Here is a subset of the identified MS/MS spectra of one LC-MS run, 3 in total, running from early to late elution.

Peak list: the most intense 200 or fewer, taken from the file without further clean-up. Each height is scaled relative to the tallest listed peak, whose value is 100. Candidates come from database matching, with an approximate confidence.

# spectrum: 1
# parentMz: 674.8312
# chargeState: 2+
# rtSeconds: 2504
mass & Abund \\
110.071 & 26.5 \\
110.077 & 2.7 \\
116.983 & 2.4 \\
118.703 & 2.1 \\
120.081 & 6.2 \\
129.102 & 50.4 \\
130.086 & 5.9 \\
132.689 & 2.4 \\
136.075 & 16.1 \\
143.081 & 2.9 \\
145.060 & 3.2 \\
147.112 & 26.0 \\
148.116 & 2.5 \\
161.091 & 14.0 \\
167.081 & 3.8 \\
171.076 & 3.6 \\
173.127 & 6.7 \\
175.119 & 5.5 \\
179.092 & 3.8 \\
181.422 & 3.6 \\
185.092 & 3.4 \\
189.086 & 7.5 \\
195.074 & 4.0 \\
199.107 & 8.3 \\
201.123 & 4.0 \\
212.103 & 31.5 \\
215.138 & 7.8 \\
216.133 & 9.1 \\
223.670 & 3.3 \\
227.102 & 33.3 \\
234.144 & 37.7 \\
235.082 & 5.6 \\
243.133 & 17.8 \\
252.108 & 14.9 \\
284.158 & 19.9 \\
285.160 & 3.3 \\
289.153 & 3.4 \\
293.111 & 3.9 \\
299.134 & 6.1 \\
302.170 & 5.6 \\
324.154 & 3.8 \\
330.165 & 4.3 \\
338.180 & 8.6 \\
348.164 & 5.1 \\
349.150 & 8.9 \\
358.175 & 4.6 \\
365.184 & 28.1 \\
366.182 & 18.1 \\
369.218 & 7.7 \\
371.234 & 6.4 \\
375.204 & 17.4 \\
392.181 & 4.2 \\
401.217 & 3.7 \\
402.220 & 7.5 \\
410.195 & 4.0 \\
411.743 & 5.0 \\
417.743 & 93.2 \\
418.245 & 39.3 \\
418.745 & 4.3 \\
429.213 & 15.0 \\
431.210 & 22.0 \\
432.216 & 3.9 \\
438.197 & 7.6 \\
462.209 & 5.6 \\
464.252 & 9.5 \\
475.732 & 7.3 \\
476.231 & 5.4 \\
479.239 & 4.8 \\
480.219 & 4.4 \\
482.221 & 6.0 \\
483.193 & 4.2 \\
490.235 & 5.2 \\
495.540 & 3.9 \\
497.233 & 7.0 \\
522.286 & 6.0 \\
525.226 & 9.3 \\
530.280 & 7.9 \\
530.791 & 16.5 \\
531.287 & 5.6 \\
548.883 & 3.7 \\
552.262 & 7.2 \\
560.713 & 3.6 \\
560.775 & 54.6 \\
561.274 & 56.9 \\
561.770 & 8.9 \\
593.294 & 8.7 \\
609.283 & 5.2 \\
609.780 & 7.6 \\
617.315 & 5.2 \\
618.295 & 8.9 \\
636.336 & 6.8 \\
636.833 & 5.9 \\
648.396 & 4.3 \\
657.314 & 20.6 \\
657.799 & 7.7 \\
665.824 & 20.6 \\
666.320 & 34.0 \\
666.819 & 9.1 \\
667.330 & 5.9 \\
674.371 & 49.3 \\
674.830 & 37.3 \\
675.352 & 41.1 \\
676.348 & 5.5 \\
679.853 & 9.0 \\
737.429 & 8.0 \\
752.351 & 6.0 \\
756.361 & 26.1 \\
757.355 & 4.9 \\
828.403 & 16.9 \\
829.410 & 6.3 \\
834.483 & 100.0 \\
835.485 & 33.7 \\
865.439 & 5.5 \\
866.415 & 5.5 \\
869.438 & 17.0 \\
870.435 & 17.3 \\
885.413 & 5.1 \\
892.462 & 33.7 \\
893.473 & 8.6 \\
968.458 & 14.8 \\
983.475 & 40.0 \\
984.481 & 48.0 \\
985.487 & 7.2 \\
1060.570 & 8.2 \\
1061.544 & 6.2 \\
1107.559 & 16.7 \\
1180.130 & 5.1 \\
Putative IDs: {"LN(deam)HNLYEVMSK": "99%"}
Modifications: deamidation on N2
Mass error: -1.1 ppm
Protein match: Bridging integrator 2 (BIN2, Q9UBW5)
Annotated peaks: 147.11 y1, 234.14 y2, 365.18 y3, 464.25 y4, 869.44 y7, 983.48 y8, 560.78 y9^2, 618.30 y10^2, 366.18 b3, 480.22 b4, 593.29 b5, 756.36 b6, 885.41 b7, 984.48 b8, 129.10 y1-18, 130.09 y1-17, 216.13 y2-18, 552.26 y9-17^2, 609.28 y10-18^2, 609.78 y10-17^2, 348.16 b3-18, 349.15 b3-17, 462.21 b4-18, 201.12 a2, 338.18 a3, 665.82 precursor-18^2, 666.32 precursor-17^2, 674.83 precursor^2, 392.18 int(YEV), 110.07 Imm-H, 136.08 Imm-Y, 148.12 y1+i, 561.27 y9^2+i, 666.82 precursor-17^2+i, 870.44 y7+i, 985.49 b8+i

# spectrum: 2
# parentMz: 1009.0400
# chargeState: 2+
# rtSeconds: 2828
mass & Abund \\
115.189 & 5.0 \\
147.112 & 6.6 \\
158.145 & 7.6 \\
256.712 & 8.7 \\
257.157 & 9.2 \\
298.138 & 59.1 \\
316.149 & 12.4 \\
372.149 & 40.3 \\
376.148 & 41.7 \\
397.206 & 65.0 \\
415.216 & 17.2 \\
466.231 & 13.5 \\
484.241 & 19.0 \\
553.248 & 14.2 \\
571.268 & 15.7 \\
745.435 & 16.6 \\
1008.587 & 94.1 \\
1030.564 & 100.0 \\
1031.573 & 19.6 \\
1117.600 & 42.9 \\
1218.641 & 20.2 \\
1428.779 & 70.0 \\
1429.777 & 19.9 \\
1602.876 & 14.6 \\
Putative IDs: {"(ac)-TATVSSPLTSPTSPSTLSLK": "90%"}
Modifications: acetylation on the N-terminus
Mass error: +1.4 ppm
Protein match: Bridging integrator 2 (BIN2, Q9UBW5)
Annotated peaks: 147.11 y1, 745.44 y7, 1030.56 y10, 1117.60 y11, 1218.64 y12, 1428.78 y14, 1602.88 y16, 316.15 b3, 415.22 b4, 298.14 b3-18, 397.21 b4-18, 484.24 b5-18, 571.27 b6-18, 1031.57 y10+i, 1429.78 y14+i

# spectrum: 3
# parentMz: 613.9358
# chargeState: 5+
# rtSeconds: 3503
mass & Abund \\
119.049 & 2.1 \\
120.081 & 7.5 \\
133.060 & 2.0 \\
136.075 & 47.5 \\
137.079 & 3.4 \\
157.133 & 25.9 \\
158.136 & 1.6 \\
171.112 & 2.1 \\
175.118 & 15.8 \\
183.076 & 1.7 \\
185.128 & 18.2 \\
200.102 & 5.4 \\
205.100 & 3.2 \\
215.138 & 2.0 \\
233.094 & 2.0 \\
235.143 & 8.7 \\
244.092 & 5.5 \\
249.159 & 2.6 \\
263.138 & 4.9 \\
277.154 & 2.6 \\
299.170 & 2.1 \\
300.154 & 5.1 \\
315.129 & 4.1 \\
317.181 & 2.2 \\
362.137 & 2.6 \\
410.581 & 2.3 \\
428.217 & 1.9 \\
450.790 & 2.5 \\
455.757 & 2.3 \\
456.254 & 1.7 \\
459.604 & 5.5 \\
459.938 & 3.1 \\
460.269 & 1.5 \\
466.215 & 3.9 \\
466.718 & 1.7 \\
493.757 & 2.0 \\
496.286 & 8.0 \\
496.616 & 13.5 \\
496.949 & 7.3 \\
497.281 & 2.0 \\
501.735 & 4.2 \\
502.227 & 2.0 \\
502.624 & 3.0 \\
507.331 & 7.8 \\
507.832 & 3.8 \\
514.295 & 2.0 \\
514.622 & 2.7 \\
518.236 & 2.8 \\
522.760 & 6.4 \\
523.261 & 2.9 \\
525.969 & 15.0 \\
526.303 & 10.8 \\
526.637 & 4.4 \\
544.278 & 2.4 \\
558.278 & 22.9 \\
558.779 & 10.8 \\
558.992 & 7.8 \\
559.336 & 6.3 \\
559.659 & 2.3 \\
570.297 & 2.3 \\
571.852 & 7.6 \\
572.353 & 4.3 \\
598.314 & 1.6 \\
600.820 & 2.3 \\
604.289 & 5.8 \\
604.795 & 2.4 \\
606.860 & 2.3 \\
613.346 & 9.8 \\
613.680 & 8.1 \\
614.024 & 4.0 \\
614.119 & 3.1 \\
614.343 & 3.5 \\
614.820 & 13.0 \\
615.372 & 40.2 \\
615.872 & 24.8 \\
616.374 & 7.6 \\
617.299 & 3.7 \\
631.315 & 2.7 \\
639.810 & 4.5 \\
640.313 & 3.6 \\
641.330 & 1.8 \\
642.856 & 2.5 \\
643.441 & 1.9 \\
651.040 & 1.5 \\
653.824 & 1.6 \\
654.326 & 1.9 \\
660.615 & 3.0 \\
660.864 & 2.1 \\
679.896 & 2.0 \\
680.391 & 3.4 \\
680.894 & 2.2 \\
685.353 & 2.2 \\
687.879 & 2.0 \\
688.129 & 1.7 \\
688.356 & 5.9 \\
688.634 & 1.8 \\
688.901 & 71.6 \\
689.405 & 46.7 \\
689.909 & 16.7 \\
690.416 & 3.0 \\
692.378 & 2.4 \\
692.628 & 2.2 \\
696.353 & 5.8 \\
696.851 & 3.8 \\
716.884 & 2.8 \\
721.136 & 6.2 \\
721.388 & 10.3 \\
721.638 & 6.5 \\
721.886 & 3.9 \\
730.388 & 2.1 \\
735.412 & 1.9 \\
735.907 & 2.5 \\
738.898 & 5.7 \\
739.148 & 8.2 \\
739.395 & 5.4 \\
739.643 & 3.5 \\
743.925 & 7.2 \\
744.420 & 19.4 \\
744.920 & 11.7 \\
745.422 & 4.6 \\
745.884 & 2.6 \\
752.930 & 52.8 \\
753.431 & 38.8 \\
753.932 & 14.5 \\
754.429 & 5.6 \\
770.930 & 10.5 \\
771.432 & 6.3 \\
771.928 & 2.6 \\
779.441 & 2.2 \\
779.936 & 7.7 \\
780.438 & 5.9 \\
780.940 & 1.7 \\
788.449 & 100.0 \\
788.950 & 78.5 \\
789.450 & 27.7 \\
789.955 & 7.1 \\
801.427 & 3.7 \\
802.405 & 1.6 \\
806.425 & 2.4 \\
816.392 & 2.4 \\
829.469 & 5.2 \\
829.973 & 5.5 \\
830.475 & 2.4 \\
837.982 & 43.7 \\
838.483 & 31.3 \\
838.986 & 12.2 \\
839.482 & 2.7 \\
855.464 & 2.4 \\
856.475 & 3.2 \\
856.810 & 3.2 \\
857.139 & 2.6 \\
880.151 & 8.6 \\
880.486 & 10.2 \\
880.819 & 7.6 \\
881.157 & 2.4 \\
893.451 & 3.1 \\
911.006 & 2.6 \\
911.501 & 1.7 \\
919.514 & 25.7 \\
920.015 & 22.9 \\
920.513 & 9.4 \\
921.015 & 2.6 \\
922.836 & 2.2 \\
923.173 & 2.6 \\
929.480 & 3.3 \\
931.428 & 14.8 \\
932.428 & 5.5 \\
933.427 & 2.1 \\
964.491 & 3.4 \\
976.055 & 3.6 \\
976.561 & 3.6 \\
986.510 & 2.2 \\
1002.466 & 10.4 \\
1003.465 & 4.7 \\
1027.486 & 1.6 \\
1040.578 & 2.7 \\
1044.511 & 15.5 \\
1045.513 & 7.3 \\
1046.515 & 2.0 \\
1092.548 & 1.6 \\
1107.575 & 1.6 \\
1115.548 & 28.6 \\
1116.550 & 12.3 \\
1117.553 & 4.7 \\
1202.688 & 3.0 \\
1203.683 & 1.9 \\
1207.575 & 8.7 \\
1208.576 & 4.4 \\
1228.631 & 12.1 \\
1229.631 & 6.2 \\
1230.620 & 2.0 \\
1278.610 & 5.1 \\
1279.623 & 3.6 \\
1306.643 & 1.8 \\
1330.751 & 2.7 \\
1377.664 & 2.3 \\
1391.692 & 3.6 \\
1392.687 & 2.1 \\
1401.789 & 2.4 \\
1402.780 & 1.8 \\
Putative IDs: {"LADQAVRTMEIYVAQFSEIKERIAKR": "99%"}
Modifications: none
Mass error: -2.1 ppm
Protein match: Bridging integrator 2 (BIN2, Q9UBW5)
Annotated peaks: 175.12 y1, 450.79 y7^2, 507.33 y8^2, 571.85 y9^2, 410.58 y10^3, 688.90 y11^2, 459.60 y11^3, 752.93 y12^2, 788.45 y13^2, 525.97 y13^3, 837.98 y14^2, 558.99 y14^3, 919.51 y15^2, 976.06 y16^2, 651.04 y16^3, 1040.58 y17^2, 856.48 y21^3, 880.15 y22^3, 922.84 y23^3, 185.13 b2, 300.15 b3, 428.22 b4, 598.31 b6, 855.46 b8, 986.51 b9, 493.76 b9^2, 1115.55 b10, 558.28 b10^2, 1228.63 b11, 1391.69 b12, 696.35 b12^2, 745.88 b13^2, 606.86 y10-17^2, 679.90 y11-18^2, 680.39 y11-17^2, 743.93 y12-18^2, 744.42 y12-17^2, 779.44 y13-18^2, 779.94 y13-17^2, 829.47 y14-17^2, 911.01 y15-17^2, 157.13 a2, 171.11 int(AV), 200.10 int(QA), 205.10 int(TM-28), 233.09 int(TM), 235.14 int(YV-28), 244.09 int(DQ), 249.16 int(IY-28), 263.14 int(YV), 277.15 int(IY), 299.17 int(QAV), 315.13 int(ADQ), 362.14 int(TME), 518.24 int(RTME), 120.08 Imm-F, 136.08 Imm-Y, 137.08 Imm-Y+i, 158.14 a2+i, 459.94 y11^3+i, 460.27 y11^3+2i, 507.83 y8^2+i, 526.30 y13^3+i, 526.64 y13^3+2i, 558.78 b10^2+i, 572.35 y9^2+i, 680.89 y11-17^2+i, 689.41 y11^2+i, 689.91 y11^2+2i, 690.42 y11^2+3i, 696.85 b12^2+i, 744.92 y12-17^2+i, 745.42 y12-17^2+2i, 753.43 y12^2+i, 753.93 y12^2+2i, 754.43 y12^2+3i, 780.44 y13-17^2+i, 780.94 y13-17^2+2i, 788.95 y13^2+i, 789.45 y13^2+2i, 789.96 y13^2+3i, 829.97 y14-17^2+i, 830.48 y14-17^2+2i, 838.48 y14^2+i, 838.99 y14^2+2i, 839.48 y14^2+3i, 856.81 y21^3+i, 857.14 y21^3+2i, 880.49 y22^3+i, 880.82 y22^3+2i, 881.16 y22^3+3i, 911.50 y15-17^2+i, 920.02 y15^2+i, 920.51 y15^2+2i, 921.02 y15^2+3i, 923.17 y23^3+i, 976.56 y16^2+i, 1116.55 b10+i, 1117.55 b10+2i, 1229.63 b11+i, 1392.69 b12+i

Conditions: The sample under study is from Homo sapiens. Proteins were proteolysed with trypsin. The method of fragmentation was HCD.